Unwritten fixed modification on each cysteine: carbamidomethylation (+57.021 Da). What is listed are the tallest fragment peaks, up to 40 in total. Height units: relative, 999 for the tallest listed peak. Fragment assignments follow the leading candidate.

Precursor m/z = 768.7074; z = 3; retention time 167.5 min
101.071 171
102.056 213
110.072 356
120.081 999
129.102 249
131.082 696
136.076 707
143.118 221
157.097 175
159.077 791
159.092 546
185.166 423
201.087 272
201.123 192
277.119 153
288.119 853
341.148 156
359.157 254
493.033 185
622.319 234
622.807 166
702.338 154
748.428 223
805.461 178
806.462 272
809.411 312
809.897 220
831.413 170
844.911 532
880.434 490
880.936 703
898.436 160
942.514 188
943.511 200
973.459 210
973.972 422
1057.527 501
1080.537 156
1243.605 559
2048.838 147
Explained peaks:
* 288.12 = b3
* 159.08 = b2
* 136.08 = imm(Y)
* 880.94 = y15(2+) isotope
* 131.08 = a2
* 1243.61 = y10
* 159.09 = imm(W)
* 844.91 = y14(2+)
* 1057.53 = y9
* 880.43 = y15(2+)
* 110.07 = imm(H)
* 809.41 = y13(2+)
* 201.09 = int(AE)
* 359.16 = b4
* 622.32 = y10(2+)
* 748.43 = y6
* 102.06 = imm(E)
* 973.46 = y16(2+)
* 943.51 = y8 isotope
* 942.51 = y8
* 805.46 = y7
* 341.15 = b4-H2O
First choice: SAEAWAATCIWDHGPSYLLR, 99%
Elemental formula: C104H150N28O30S
Backbone bonds with an ion: 11 of 19
Protein's organism: Homo sapiens

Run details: The sample is from Homo sapiens. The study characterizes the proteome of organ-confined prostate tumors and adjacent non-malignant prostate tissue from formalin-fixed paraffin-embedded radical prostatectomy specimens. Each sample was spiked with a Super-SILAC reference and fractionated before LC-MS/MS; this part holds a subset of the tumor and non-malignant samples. Experimental condition: material: prostate tissue (FFPE radical prostatectomy); extract: whole cell protein extract, SAX fractionated; method: Super-SILAC spike-in reference, Q Exactive. Proteolysis was carried out with trypsin. The technique used to fragment the peptides was HCD.